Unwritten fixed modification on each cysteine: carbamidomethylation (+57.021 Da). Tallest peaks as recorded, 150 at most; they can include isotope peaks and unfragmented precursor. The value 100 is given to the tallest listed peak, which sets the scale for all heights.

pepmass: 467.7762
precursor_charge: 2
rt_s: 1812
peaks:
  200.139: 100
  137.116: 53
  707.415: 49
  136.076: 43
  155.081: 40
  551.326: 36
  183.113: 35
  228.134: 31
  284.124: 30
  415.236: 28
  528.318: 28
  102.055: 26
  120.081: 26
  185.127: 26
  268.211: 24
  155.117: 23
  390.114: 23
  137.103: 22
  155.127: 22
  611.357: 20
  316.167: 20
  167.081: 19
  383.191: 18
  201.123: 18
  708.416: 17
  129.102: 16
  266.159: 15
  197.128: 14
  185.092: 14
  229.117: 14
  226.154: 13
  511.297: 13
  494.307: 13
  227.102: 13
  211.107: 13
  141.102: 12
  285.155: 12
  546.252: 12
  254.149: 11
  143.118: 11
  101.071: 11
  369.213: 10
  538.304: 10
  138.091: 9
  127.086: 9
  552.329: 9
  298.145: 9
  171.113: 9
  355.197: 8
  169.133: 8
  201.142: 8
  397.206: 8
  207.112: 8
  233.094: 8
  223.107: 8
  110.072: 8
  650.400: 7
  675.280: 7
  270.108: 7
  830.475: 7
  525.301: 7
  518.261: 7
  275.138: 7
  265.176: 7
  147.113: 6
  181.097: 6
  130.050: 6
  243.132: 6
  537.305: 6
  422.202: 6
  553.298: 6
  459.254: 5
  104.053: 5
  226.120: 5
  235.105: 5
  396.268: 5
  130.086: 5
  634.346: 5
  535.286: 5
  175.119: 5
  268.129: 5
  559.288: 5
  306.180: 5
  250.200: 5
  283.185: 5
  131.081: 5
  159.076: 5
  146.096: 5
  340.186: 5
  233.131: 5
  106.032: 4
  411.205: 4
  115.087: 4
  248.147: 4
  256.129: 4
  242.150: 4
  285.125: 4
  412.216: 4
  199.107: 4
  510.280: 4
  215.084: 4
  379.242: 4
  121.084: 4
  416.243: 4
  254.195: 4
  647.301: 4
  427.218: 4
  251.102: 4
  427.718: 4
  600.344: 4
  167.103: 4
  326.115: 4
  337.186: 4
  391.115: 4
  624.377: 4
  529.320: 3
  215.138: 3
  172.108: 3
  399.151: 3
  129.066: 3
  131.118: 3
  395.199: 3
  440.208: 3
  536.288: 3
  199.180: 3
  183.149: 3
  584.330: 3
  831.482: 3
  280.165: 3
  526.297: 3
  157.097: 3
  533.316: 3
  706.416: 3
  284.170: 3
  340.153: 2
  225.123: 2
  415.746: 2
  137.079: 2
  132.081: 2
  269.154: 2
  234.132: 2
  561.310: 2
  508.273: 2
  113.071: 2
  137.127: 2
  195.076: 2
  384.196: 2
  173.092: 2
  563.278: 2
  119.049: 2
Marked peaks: 155.127 -> y1; 268.211 -> y2; 494.307 -> y4; 551.326 -> y5; 650.400 -> y6; 707.415 -> y7; 228.134 -> b2; 285.155 -> b3; 538.304 -> b6; 137.116 -> y1-H2O; 250.200 -> y2-H2O; 379.242 -> y3-H2O; 533.316 -> y5-H2O; 211.107 -> b2-NH3; 268.129 -> b3-NH3; 200.139 -> a2; 254.149 -> VGP internal; 284.124 -> GPE internal; 340.186 -> PEL internal; 383.191 -> VGPE internal; 397.206 -> GPEL internal; 102.055 -> imm E; 201.142 -> a2 isotope; 285.125 -> GPE internal isotope; 384.196 -> VGPE internal isotope; 552.329 -> y5 isotope; 708.416 -> y7 isotope
Best hit: NLGVGPELK[Label:13C(6)15N(2)] 99%
Formula: C35[13C]6H71N9[15N]2O13; Calculated mass: 933.5375 Da; Mass error: +0.4 ppm; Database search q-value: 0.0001; From protein: TATA box-binding protein-associated factor RNA polymerase I subunit B (TAF1B, Q53T94); Residues: 93-101; Organism: Homo sapiens

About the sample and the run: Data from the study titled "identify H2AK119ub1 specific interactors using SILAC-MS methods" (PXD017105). Sample from Homo sapiens. SILAC-labelled 293T nuclear extract; pull-down with biotinylated H2A or H2AK119ub1 mononucleosomes on streptavidin beads; light and heavy eluates combined, in-gel digested; nano-LC-MS/MS on Easy nLC 1000 with Q Exactive. The digestion used trypsin. Measured on Q Exactive (HCD).